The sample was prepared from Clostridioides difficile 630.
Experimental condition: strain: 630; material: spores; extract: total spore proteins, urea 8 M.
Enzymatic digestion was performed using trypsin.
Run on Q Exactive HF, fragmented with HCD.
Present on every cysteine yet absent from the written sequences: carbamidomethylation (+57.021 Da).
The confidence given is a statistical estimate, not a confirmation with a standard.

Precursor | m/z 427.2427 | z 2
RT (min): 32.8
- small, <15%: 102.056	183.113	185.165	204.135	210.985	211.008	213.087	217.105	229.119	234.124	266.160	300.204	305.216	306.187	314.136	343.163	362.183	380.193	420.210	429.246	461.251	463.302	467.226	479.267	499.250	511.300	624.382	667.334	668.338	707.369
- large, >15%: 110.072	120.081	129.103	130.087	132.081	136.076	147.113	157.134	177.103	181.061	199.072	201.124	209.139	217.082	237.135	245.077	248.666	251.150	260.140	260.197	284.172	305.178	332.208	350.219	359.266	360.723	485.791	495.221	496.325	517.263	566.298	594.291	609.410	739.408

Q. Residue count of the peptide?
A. The peptide is 7 residues long.

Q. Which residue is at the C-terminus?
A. K = lysine.

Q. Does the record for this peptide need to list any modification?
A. No.

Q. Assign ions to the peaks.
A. y1 = 147.113, y2 = 260.197, y3 = 359.266, y4 = 496.325, y4²⁺ = 248.666, y5 = 609.410, b2 = 245.077, b4 = 495.221, b5 = 594.291, b6 = 707.369, y1-H2O = 129.103, y1-NH3 = 130.087, y6-H2O²⁺ = 360.723, a2 = 217.082, a4 = 467.226, a5 = 566.298, int HV-CO = 209.139, int HV = 237.135, int LH = 251.150, int LHV = 350.219, int ELH-H2O = 362.183, int ELH = 380.193, int LHVL = 463.302, imm(E) = 102.056, imm(H) = 110.072

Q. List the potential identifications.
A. DELHVLK, probability 98%